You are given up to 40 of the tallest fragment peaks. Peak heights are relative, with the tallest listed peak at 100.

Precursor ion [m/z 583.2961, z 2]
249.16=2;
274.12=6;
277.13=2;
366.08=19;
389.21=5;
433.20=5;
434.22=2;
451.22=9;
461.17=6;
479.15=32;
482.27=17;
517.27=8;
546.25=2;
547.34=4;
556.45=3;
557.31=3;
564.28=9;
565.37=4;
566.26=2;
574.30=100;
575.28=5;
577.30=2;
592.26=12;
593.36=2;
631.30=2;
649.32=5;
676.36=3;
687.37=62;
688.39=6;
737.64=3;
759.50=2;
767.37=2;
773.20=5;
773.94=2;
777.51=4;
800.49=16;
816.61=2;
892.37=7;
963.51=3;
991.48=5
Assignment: SDYILGQDVR
Probability correct: 0.99
Monoisotopic mass: 1164.5775 Da
Precursor mass error: +0.1 ppm
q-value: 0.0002
Stretches of unproven order: S1-D2
Interpreted peaks: 274.12 (y2); 366.08 (b3); 389.21 (y3); 451.22 (a4); 461.17 (b4-18); 479.15 (b4); 482.27 (y8^2+); 517.27 (y4); 564.28 (a5); 592.26 (b5); 593.36 (b5 isotope); 631.30 (b6-18); 649.32 (b6); 687.37 (y6); 688.39 (y6 isotope); 777.51 (b7); 800.49 (y7); 892.37 (b8); 991.48 (b9)

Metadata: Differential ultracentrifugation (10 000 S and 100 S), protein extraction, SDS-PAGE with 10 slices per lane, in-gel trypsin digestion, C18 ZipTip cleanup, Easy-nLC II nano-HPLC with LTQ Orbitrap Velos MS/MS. Sample conditions: run type: fraction series; organism: Methanosaeta and Candidatus Velamenicoccus archaeovorus (enrichment culture); material: cells; medium: methanogenic medium with limonene as carbon source; extract: 10 000 S pellet (10kS cells); fraction: gel slice 02. The digesting enzyme was trypsin. Instrument = LTQ Orbitrap Velos; fragmentation = CID. Low-resolution MS/MS; allow 0.5 m/z on fragment masses.